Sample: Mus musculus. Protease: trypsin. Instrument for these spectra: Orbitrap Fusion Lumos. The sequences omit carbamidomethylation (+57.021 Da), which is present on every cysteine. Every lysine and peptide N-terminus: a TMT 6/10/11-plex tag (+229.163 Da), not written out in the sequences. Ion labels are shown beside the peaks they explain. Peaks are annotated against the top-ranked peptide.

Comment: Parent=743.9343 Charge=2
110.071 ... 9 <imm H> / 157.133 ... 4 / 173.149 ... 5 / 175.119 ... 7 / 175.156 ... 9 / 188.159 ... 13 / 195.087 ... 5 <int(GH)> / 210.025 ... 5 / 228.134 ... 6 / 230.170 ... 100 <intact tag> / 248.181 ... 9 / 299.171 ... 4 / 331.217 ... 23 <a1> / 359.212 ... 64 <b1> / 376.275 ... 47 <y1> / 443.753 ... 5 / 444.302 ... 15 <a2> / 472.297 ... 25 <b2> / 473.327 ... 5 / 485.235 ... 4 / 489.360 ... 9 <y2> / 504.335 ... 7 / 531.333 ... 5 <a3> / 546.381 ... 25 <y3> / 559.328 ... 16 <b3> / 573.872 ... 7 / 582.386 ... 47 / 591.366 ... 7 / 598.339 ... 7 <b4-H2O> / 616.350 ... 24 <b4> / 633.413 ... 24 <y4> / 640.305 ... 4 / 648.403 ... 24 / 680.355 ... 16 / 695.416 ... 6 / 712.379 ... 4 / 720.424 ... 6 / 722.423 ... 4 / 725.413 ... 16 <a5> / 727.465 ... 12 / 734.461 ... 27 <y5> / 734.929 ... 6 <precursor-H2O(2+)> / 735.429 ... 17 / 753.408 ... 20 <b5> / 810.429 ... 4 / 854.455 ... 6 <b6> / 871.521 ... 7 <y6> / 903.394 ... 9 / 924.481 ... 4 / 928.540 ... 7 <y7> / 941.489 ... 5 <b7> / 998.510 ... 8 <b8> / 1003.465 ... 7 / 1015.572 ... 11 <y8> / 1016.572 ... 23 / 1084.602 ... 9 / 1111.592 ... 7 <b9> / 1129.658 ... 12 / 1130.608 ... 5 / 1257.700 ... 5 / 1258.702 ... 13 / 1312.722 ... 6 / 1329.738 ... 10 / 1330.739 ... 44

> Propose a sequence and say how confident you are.
1. EISGHTSGIK (99%)

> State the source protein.
Serine-threonine kinase receptor-associated protein (Strap, Q9Z1Z2), residues 138 to 147.

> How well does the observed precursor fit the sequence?
Theory gives m/z 743.9351; the error is then -1.1 ppm.

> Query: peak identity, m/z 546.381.
m/z 546.381 represents y3, namely the last 3 residues (GIK), charge 1+.